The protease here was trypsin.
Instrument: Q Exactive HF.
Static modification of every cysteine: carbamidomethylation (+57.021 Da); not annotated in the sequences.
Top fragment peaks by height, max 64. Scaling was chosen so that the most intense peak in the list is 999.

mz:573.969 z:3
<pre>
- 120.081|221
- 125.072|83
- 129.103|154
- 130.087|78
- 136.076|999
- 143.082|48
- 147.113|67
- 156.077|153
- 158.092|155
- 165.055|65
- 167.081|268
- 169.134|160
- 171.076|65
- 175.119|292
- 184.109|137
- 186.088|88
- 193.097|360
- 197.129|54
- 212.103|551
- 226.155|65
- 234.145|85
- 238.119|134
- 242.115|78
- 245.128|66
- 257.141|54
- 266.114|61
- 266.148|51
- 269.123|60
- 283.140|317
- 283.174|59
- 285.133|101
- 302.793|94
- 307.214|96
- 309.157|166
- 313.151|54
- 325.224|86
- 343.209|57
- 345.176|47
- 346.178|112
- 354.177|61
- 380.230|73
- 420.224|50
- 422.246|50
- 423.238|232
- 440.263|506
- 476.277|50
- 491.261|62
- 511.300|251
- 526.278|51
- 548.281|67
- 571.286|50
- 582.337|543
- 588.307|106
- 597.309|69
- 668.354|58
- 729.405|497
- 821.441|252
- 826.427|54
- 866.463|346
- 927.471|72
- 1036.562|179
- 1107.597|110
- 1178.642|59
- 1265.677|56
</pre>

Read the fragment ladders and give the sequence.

The neutral mass is 1718.885 Da for the 3+ precursor at m/z 573.969.

y series, reading in from the C-terminus, initial value water plus a proton (19.018):
y1 175.119: +156.101 = R
y3 343.209: +168.090 = a mass that would fit A + P
y4 440.263: +97.054 = P
y5 511.300: +71.037 = A
y6 582.337: +71.037 = A
y7 729.405: +147.068 = F
y8 866.463: +137.058 = H
y10 1036.562: +170.099 = a mass that would fit A + V, or G + L/I
y11 1107.597: +71.035 = A
y12 1178.642: +71.045 = A
y13 1265.677: +87.035 = S
The whole peptide (MH+) lies 454.22 above the last y ion, matching an unassigned stretch

b-ion ladder, read starting at the N-terminus, from a single proton (1.007):
b2 212.103: +211.096 = a mass that would fit N + P
b3 283.140: +71.037 = A
b4 354.177: +71.037 = A

Across the two ladders, b 354.177 to the complement of y 1265.677: 101.05 = T

So far the sequence reads <gap 211.096>AATSAA<gap 170.099>HFAAP<gap 168.090>R, with masses in place of the unread parts.

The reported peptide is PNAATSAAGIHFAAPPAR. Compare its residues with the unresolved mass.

The gap of 211.096 is PN, calculated 211.096.
The gap of 170.099 is GI, calculated 170.106.
The gap of 168.090 is PA, calculated 168.090.
The whole peptide comes to 1718.885 Da, against 1718.885 measured.

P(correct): 0.99
Peak labels: 120.081 (F immonium) | 143.082 (int. AA) | 158.092 (y1-NH3) | 175.119 (y1) | 184.109 (a2) | 186.088 (int. NA) | 212.103 (b2) | 257.141 (int. HF-CO) | 266.114 (b3-NH3) | 266.148 (int. APP) | 283.140 (b3) | 285.133 (int. HF) | 343.209 (y3) | 354.177 (b4) | 423.238 (y4-NH3) | 440.263 (y4) | 511.300 (y5) | 582.337 (y6) | 729.405 (y7) | 866.463 (y8) | 1036.562 (y10) | 1107.597 (y11) | 1178.642 (y12) | 1265.677 (y13)